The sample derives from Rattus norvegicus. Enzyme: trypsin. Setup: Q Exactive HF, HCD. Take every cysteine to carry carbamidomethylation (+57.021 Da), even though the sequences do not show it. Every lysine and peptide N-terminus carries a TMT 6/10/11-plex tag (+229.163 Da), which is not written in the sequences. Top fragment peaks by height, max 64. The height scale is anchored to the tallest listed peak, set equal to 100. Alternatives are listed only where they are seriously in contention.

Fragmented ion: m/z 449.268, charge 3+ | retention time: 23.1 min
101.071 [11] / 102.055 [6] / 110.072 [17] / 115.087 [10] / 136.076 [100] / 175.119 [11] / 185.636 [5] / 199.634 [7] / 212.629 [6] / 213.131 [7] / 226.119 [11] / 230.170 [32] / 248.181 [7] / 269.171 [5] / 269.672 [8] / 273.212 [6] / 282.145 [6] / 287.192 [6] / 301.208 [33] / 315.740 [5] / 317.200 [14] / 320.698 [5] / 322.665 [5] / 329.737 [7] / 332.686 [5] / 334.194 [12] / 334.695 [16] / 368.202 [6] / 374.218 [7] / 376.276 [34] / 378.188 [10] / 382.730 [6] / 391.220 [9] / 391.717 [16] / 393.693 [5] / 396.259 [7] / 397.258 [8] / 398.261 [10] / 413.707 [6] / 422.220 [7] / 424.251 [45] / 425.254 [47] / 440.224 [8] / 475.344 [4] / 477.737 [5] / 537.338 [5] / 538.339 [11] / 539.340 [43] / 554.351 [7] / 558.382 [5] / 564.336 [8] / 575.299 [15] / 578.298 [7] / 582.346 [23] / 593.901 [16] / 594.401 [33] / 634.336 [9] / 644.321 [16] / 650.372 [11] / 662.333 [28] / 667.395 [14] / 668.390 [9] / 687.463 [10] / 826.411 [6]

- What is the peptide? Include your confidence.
  1) APPSPQYK 99%

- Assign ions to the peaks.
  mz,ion
376.276,y1
539.340,y2
667.395,y3
382.730,y4++
301.208,b1
398.261,b2
582.346,b4
650.372,y3-NH3
374.218,y4-NH3++
564.336,b4-H2O
273.212,a1
554.351,a4
282.145,internal-PPS
101.071,immonium Q
136.076,immonium Y
230.170,cleaved tag

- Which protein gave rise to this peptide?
  gamma-glutamylcyclotransferase (Ggct, D3ZPV8), residues 143 to 150 (shared; other genes: 1).

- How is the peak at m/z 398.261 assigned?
  m/z 398.261 corresponds to b2, i.e. the first 2 residues (AP), charge 1+.

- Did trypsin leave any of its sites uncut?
  No.